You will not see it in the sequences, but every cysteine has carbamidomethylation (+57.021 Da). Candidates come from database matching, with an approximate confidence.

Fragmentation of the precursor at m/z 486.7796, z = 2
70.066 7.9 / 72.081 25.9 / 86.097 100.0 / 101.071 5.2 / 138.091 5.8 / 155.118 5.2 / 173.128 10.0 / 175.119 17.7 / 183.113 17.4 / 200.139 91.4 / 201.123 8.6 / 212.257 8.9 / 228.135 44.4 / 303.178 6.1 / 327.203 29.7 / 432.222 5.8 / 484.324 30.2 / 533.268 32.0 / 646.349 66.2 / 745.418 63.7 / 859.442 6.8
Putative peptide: NLVLTEGAR
Probability: 99%
Calculated monoisotopic mass: 971.5400 Da | Error: +4.8 ppm | Explained intensity: 82% | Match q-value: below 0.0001 | Measured neutral mass: 971.545 Da
Peak assignments:
ion	m/z
immonium L/I	86.097
a2	200.139
y6	646.349
y7	745.418
b2	228.135
y5	533.268
b3	327.203
immonium V	72.081
y1	175.119
y3	303.178
y4	432.222

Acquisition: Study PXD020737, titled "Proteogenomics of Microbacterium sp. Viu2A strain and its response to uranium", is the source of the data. Organism of origin: Microbacterium sp. Sample conditions: strain: Viu2A. Proteolytic enzyme: trypsin. For these measurements the instrument was Q Exactive HF.